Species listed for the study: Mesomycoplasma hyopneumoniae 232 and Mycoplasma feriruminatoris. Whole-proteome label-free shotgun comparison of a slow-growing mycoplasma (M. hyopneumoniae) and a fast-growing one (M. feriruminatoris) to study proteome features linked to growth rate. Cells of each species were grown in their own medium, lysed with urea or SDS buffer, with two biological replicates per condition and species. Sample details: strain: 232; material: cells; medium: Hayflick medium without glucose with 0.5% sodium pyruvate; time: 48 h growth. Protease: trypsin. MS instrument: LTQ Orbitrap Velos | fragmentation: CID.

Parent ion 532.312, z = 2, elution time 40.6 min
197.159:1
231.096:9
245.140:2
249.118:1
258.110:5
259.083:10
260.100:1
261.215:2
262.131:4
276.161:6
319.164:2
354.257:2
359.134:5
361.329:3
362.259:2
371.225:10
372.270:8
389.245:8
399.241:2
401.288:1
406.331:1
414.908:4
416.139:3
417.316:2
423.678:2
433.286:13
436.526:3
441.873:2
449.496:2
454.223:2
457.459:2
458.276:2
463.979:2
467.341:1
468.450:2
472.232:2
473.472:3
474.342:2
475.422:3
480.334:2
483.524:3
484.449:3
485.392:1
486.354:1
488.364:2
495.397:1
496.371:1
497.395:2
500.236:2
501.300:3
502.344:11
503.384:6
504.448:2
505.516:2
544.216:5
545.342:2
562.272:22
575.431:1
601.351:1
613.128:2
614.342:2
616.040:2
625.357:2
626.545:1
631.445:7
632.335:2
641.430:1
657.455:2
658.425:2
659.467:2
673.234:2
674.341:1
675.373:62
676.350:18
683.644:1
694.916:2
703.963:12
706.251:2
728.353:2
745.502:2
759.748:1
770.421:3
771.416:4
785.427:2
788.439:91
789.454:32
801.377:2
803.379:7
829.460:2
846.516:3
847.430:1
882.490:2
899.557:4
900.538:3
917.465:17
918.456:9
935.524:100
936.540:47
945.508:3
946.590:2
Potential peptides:
* KFILENTAK, probable
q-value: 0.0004
Taxon: Mesomycoplasma hyopneumoniae
Neutral mass: 1062.609 Da
Marked peaks:
mz,ion
935.524,y8
788.439,y7
675.373,y6
936.540,y8 M+1
789.454,y7 M+1
562.272,y5
917.465,b8
502.344,b4
371.225,b3-H2O
918.456,y8-NH3
389.245,b3
276.161,b2
771.416,y7-NH3
770.421,y7-H2O
614.342,b5-NH3
829.460,b7-NH3
474.342,a4